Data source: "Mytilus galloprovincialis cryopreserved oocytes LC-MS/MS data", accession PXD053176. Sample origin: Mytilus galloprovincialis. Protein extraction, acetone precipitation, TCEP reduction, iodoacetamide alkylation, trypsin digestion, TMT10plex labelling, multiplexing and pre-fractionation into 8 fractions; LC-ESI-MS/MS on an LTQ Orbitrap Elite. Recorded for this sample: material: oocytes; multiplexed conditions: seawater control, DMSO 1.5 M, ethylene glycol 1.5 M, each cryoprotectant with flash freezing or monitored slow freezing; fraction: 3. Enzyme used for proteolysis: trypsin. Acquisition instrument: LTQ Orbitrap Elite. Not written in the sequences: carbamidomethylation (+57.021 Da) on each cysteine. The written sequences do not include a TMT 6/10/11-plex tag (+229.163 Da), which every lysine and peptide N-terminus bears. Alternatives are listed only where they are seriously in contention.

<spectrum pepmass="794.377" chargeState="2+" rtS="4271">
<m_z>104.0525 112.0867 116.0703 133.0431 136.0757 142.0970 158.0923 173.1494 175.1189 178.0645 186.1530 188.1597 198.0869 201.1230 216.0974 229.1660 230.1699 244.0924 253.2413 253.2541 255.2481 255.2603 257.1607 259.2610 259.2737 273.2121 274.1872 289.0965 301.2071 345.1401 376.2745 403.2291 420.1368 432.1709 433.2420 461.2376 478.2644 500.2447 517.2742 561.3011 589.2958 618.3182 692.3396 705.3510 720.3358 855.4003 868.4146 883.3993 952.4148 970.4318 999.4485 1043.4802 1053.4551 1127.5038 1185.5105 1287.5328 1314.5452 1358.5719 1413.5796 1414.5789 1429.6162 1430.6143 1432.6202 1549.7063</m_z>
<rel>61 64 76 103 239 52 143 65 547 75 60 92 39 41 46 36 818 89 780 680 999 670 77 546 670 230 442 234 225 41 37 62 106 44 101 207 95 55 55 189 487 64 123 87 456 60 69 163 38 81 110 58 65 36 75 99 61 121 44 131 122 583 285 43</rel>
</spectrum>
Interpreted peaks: y1 = 175.12, y2 = 274.19, y3 = 403.23, y4 = 517.27, y5 = 618.32, y6 = 705.35, y7 = 868.41, y8 = 999.45, y9 = 1127.50, y10 = 1287.53, b1 = 301.21, b2 = 461.24, b3 = 589.30, b4 = 720.34, b5 = 883.40, b6 = 970.43, b8 = 1185.51, y1-NH3 = 158.09, y2-NH3 = 257.16, y4-NH3 = 500.24, b6-H2O = 952.41, a1 = 273.21, a2 = 433.24, a3 = 561.30, a4 = 692.34, a5 = 855.40, int(TNE) = 345.14, int(CQM) = 420.14, int(STNE) = 432.17, imm M = 104.05, imm R-NH3 = 112.09, imm C(cam) = 133.04, imm Y = 136.08, whole tag = 230.17
Matches:
1. ACQMYSTNEVR, 0.99
PTMs: only the fixed ones | Molecular formula: C62[13C]4H107N18[15N]O22S2 | Calculated monoisotopic mass: 1586.7384 Da | Cleavages seen: 10 of 10 | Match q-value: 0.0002 | Source protein: Small subunit ribosomal protein S22 (MGAL_10B065374, A0A8B6G750) | Location: 170-180 | Organism: Mytilus galloprovincialis